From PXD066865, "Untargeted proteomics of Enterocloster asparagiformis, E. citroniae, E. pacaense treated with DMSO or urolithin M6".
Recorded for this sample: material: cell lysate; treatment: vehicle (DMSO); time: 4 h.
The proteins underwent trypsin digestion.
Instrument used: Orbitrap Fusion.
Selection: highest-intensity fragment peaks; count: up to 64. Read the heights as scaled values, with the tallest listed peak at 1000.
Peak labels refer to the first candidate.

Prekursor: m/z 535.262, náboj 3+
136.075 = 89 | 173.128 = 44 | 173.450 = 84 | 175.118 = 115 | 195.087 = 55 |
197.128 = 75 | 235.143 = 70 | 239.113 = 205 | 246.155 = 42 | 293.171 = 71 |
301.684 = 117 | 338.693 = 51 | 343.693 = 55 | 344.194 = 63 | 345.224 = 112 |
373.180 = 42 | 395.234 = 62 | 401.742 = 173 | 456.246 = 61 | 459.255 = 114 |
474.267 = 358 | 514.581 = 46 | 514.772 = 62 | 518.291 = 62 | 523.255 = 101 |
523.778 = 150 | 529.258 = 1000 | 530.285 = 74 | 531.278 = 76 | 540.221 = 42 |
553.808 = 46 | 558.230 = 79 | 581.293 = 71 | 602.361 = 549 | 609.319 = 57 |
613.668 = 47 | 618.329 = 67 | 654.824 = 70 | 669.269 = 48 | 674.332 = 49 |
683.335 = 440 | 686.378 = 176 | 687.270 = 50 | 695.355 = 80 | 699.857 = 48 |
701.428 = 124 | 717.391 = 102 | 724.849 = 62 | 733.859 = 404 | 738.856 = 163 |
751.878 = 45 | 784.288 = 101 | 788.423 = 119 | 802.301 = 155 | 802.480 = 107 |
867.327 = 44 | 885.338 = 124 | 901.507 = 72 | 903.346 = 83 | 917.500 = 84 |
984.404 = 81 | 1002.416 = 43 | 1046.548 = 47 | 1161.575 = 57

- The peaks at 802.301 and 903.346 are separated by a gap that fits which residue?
  It works out to 101.045, which fits threonine (T) (residue mass 101.048).

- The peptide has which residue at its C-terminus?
  Arginine (R)

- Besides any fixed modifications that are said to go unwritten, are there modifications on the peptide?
  No reportable modification.

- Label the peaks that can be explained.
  [(175.118, "y1 +R"), (246.155, "y2 +A"), (345.224, "y3 +V"), (474.267, "y4 +E"), (602.361, "y5 +K"), (301.684, "y5++"), (701.428, "y6 +V"), (802.480, "y7 +T"), (401.742, "y7++"), (917.500, "y8 +D"), (459.255, "y8++"), (1046.548, "y9 +E"), (523.778, "y9++"), (1161.575, "y10 +D"), (581.293, "y10++"), (654.824, "y11++ +F"), (683.335, "y12++ +G"), (733.859, "y13++ +T"), (239.113, "b2 +HT"), (558.230, "b5 +GFD"), (687.270, "b6 +E"), (802.301, "b7 +D"), (903.346, "b8 +T"), (1002.416, "b9 +V"), (293.171, "y5-NH3++"), (514.772, "y9-H2O++"), (674.332, "y12-H2O++"), (724.849, "y13-H2O++"), (540.221, "b5-H2O"), (669.269, "b6-H2O"), (784.288, "b7-H2O"), (885.338, "b8-H2O"), (984.404, "b9-H2O"), (529.258, "p-H2O+++")]

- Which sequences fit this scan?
  - HTGFDEDTVKEVAR	confident

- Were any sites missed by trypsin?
  Missed after K10; count 1.

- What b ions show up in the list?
  b2, b5, b6, b7, b8 and b9.